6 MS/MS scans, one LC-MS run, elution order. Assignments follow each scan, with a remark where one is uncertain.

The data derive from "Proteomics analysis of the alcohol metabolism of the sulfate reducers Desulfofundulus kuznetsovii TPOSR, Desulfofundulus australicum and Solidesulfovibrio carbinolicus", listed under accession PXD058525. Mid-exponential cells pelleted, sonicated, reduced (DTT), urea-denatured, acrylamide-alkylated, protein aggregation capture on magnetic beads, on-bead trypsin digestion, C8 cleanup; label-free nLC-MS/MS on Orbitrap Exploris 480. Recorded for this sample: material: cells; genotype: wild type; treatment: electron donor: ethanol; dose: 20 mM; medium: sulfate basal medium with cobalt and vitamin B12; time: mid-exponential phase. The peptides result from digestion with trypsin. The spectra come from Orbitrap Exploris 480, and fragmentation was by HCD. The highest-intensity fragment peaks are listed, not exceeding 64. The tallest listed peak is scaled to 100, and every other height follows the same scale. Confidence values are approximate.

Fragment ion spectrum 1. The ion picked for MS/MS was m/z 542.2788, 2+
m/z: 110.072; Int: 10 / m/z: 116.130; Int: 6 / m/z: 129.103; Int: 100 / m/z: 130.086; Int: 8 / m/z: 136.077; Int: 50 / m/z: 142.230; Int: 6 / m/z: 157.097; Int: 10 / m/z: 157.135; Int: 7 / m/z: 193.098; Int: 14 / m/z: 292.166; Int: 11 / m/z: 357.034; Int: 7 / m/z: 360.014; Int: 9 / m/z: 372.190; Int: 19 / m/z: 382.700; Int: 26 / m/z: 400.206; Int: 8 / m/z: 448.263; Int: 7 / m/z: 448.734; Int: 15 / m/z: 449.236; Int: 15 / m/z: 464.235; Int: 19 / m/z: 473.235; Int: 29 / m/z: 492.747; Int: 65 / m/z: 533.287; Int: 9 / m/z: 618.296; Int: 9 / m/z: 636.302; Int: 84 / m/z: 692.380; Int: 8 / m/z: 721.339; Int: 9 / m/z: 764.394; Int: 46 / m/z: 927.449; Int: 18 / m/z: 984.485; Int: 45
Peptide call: VGYKYTAD(-18.01)GK, 75%; alternatively VGYKYT(-18.01)ADGK, 10%
Protein: Large ribosomal subunit protein uL24 (rplX, A0A4V0YR37)
Protein positions: 85-94
Labelled peaks for the first candidate:
129.10	a2+
130.09	y1-NH3+
136.08	immonium Y
157.10	b2+
292.17	a3+
372.19	y4+
382.70	y7++
448.26	b4+
464.24	y8++
473.24	y5+
492.75	y9++
618.30	y6-H2O+
636.30	y6+
764.39	y7+
927.45	y8+
984.49	y9+

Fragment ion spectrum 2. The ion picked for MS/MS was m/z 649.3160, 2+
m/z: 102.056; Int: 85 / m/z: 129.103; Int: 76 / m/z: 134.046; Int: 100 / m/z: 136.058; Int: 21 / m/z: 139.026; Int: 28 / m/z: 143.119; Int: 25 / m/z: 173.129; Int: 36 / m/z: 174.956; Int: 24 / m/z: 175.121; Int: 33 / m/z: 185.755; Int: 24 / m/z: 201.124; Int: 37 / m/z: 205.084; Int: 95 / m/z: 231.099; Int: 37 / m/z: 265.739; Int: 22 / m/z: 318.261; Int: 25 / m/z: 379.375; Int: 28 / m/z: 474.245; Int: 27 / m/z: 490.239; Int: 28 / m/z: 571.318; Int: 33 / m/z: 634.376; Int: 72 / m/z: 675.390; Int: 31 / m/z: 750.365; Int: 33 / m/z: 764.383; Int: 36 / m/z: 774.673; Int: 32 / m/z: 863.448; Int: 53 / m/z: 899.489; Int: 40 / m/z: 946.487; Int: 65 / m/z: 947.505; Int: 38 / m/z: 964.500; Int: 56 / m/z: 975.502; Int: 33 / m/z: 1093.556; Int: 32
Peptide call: VTEKYELTEAD, 99%
Mods: none
Share of listed intensity explained: 50%
Protein: sulfate adenylyltransferase (sat, A0A4P6HMC6)
Protein positions: 117-127
Order not shown by the fragments: V1-T2, E3-E6
Labelled peaks:
102.06	immonium E
134.05	y1+
173.13	a2+
201.12	b2+
205.08	y2+
231.10	int TE
474.25	b8-NH3++
750.37	b6+
863.45	b7+
946.49	b8-H2O+
964.50	b8+
1093.56	b9+

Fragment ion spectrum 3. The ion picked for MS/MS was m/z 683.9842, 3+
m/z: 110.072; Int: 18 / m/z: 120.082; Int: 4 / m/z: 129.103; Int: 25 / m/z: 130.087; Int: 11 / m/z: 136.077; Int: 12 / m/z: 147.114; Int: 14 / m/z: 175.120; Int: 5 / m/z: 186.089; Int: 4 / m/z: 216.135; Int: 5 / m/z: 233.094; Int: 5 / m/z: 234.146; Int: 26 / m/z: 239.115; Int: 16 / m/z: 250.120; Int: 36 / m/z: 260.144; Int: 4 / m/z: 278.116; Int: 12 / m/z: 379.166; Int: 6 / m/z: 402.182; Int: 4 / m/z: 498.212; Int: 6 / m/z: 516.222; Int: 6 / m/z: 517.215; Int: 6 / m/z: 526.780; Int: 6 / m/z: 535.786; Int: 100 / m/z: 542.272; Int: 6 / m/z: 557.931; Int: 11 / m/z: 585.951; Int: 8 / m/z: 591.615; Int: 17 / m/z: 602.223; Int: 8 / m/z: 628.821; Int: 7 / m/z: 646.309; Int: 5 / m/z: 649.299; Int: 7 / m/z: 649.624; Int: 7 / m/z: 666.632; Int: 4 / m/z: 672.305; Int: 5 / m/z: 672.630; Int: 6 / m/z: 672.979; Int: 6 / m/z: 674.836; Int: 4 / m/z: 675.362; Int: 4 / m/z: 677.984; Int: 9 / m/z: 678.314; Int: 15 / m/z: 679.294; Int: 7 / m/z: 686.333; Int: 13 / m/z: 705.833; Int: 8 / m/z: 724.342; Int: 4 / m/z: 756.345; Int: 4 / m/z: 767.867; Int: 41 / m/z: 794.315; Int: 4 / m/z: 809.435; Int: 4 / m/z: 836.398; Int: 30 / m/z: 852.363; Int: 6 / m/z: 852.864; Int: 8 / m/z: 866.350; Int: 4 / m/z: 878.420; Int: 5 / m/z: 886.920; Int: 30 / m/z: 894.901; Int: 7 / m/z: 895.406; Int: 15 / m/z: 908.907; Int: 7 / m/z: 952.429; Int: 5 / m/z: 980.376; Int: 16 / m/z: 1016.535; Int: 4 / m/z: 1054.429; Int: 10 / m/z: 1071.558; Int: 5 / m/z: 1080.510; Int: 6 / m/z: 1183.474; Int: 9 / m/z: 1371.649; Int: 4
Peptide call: NYTHYDADIRDH(+15.99)EGISK, 65%
Labelled peaks:
110.07	immonium H
129.10	y1-H2O+
130.09	y1-NH3+
136.08	immonium Y
147.11	y1+
216.14	y2-H2O+
234.15	y2+
239.12	int TH
250.12	a2+
278.12	b2+
379.17	b3+
402.18	int YTH
498.21	b4-H2O+
516.22	b4+
526.78	y9-H2O++
535.79	y9++
557.93	y14+++
591.62	y15+++
628.82	y11++
677.98	parent-H2O+++
678.31	parent-NH3+++
679.29	b5+
686.33	y12++
767.87	y13++
794.32	b6+
836.40	y14++
852.36	b14++
852.86	b14++ iso1
878.42	y15-NH3++
886.92	y15++
908.91	b15++
952.43	b16++
980.38	b8+
1371.65	y12+

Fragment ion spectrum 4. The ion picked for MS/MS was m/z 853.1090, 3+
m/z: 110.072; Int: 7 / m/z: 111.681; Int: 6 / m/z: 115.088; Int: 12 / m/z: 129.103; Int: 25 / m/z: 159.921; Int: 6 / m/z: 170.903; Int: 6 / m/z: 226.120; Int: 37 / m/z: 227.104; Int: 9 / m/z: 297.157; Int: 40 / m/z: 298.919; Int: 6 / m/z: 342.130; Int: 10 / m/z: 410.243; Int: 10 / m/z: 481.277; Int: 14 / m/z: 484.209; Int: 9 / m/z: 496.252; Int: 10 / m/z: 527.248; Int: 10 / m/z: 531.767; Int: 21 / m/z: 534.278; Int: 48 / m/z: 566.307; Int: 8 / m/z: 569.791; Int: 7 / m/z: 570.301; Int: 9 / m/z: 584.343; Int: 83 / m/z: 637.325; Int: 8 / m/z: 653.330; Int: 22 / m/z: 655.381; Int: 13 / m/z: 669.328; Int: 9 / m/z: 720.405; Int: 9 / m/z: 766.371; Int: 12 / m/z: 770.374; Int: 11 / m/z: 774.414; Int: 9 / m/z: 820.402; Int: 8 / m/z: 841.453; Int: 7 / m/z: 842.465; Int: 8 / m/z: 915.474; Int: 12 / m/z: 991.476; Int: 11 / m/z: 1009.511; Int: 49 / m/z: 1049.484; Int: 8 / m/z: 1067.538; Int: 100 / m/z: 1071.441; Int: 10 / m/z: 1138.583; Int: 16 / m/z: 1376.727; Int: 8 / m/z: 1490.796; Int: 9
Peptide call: ATAPQAETPAAPQALAPEDAAPPAATK as its M+1 isotope, 90%
Mods: none
Share of listed intensity explained: 75%
Protein: Yip1 domain-containing protein (C3Y92_18430, A0A4P6HQN7)
Protein positions: 276-302
Order not shown by the fragments: A1-E7, P9-A11, P12-L15, P17-E18, D19-A20, P22-K27
Labelled peaks:
129.10	y1-H2O+
226.12	b3-H2O+
227.10	int PE
297.16	int APQ
342.13	int PED
410.24	int PQAL
481.28	int PQALA
484.21	int PEDAA
527.25	int PQAET
534.28	y11++
569.79	y12++
584.34	y6+
653.33	y14-NH3++
655.38	y7+
669.33	b7+
770.37	b8+
774.41	y16++
841.45	y9+
991.48	b11-H2O+
1009.51	b11+
1067.54	y11+
1138.58	y12+

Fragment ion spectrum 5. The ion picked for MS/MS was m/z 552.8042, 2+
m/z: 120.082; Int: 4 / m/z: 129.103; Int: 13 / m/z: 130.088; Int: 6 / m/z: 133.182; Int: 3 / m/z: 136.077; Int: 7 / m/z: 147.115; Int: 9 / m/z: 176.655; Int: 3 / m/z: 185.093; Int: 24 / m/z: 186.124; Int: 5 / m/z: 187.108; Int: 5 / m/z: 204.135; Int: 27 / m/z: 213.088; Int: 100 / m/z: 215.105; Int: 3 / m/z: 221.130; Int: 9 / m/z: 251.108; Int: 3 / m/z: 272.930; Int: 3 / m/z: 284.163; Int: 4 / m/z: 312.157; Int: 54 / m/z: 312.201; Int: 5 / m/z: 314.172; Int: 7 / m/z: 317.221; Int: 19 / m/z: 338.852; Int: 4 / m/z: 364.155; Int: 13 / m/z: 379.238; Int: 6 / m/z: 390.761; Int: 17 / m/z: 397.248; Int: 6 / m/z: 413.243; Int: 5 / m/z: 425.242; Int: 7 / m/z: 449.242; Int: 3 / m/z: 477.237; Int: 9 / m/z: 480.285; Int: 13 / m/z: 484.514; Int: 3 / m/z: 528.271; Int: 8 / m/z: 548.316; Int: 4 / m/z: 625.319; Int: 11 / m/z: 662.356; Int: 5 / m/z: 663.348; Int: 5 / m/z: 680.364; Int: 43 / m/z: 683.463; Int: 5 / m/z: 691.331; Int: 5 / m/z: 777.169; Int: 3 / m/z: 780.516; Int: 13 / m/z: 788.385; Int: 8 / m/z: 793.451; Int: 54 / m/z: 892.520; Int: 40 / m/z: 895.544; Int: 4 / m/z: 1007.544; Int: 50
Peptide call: PDVIEAYLGK, 99%
Mods: none
Share of listed intensity explained: 83%
Protein: ABC transporter ATP-binding protein (C3Y92_10785, A0A4P6HNQ6)
Protein positions: 248-257
Order not shown by the fragments: E5-A6
Labelled peaks:
129.10	y1-H2O+
130.09	y1-NH3+
136.08	immonium Y
147.12	y1+
185.09	a2+
186.12	y2-H2O+
187.11	y2-NH3+
204.14	y2+
213.09	b2+
215.11	int DV
284.16	a3+
312.16	b3+
314.17	int IEA
317.22	y3+
364.16	int EAY
397.25	a4+
413.24	int VIEA
425.24	b4+
477.24	int IEAY
480.29	y4+
625.32	b6+
662.36	y6-H2O+
680.36	y6+
788.39	b7+
793.45	y7+
892.52	y8+
1007.54	y9+

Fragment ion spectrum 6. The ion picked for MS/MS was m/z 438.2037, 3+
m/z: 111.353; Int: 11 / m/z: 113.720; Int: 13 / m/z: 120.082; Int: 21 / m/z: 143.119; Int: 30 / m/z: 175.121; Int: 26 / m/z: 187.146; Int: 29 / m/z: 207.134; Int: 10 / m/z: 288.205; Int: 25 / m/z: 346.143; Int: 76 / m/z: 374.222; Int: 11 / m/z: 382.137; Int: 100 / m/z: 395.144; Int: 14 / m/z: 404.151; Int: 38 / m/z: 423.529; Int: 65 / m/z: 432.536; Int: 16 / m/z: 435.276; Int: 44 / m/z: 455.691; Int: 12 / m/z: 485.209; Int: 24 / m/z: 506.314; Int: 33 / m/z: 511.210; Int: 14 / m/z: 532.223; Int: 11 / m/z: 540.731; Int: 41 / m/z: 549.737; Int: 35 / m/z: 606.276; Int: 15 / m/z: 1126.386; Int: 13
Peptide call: TIEYFDAFLR with a calcium ion in place of two protons (+37.947 Da) (unlocalised), 90%
Protein: UDP-glucuronate decarboxylase (C3Y92_03565, A0A4P6HMN3)
Protein positions: 305-314
Labelled peaks:
120.08	immonium F
175.12	y1+
187.15	a2+
288.21	y2+
432.54	parent-NH3+++
435.28	y3+
485.21	y7++
506.31	y4+
540.73	y8-H2O++
549.74	y8++
606.28	y9++